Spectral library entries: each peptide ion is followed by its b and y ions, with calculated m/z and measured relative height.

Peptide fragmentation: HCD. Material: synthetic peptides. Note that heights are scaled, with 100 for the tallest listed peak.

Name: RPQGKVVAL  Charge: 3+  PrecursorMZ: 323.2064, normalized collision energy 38
132.102 -> 100 "y(1)"; 254.161 -> 84 "b(2)"; 567.336 -> 83 "b(5)"; 439.241 -> 67 "b(4)"; 666.405 -> 22 "b(6)"; 333.706 -> 18 "b(6)²⁺";
382.220 -> 14 "b(3)"; 203.139 -> 10 "y(2)"; 383.240 -> 4 "b(7)²⁺"; 191.614 -> 3 "b(3)²⁺"; 284.172 -> 2 "b(5)²⁺"

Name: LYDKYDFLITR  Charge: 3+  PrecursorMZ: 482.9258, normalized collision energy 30
389.251 -> 100 "y(3)"; 927.493 -> 60 "y(7)"; 502.335 -> 43 "y(4)"; 667.343 -> 42 "y(10)²⁺"; 764.430 -> 42 "y(6)"; 276.167 -> 36 "y(2)";
585.811 -> 34 "y(9)²⁺"; 649.403 -> 32 "y(5)"; 528.298 -> 29 "y(8)²⁺"; 945.435 -> 18 "b(7)"; 586.305 -> 18 "b(9)²⁺"; 175.119 -> 17 "y(1)";
798.367 -> 12 "b(6)"; 277.155 -> 6 "b(2)"; 1055.588 -> 5 "y(8)"; 520.277 -> 4 "b(4)"; 1058.519 -> 3 "b(8)"; 195.129 -> 3 "y(3)²⁺";
392.182 -> 3 "b(3)"; 683.340 -> 2 "b(5)"; 399.687 -> 2 "b(6)²⁺"; 251.671 -> 2 "y(4)²⁺"; 1170.615 -> 2 "y(9)"; 473.221 -> 2 "b(7)²⁺";
1171.603 -> 1 "b(9)"; 464.250 -> 1 "y(7)²⁺"

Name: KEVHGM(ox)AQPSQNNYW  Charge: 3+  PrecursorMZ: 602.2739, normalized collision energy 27
205.097 -> 100 "y(1)"; 719.331 -> 99 "b(13)²⁺"; 800.862 -> 73 "b(14)²⁺"; 449.216 -> 60 "b(8)²⁺"; 897.425 -> 42 "b(8)"; 662.309 -> 37 "b(12)²⁺";
368.160 -> 32 "y(2)"; 605.288 -> 22 "b(11)²⁺"; 769.366 -> 19 "b(7)"; 494.272 -> 12 "b(4)"; 385.187 -> 8 "b(7)²⁺"; 357.213 -> 7 "b(3)";
497.742 -> 6 "b(9)²⁺"; 908.390 -> 5 "y(7)"; 349.668 -> 4 "b(6)²⁺"; 698.329 -> 4 "b(6)"; 1081.510 -> 3 "b(10)"; 551.294 -> 3 "b(5)";
1209.568 -> 2 "b(11)"; 258.145 -> 1 "b(2)"